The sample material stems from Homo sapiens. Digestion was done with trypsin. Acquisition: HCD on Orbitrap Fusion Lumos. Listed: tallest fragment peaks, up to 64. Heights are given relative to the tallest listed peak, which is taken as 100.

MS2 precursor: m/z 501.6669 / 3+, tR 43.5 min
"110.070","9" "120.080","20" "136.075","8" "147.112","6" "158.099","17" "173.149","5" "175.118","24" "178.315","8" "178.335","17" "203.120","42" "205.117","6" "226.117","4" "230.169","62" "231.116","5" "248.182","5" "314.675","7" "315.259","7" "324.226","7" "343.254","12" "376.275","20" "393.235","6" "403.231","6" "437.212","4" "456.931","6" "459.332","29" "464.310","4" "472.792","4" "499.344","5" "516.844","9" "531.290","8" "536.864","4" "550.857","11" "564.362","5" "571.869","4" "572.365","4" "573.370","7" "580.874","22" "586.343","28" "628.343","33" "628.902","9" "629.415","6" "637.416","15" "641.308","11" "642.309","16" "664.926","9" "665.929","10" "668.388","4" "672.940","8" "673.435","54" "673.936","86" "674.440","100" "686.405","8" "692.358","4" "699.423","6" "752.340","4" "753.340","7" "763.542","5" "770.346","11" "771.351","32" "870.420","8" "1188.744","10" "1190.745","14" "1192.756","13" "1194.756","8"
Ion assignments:
y1 376.275
y4++ 459.332
y5++ 516.844
y6++ 580.874
b1 343.254
b3 586.343
b4 699.423
b6++ 564.362
y6-H2O++ 571.869
y6-NH3++ 572.365
a1 315.259
intact tag 230.169
Peptide matches: {"[+229.1629]-LQDLAK[+229.1629]K[+229.1629]": "95%"}
Molecular formula: C60[13C]12H126N13[15N]3O17 | Precursor error: -0.8 ppm | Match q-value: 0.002 | Source protein: Sister chromatid cohesion protein PDS5 homolog A (PDS5A, Q29RF7) | Residues: 1319-1325 | Stretches of unproven order: A5-K6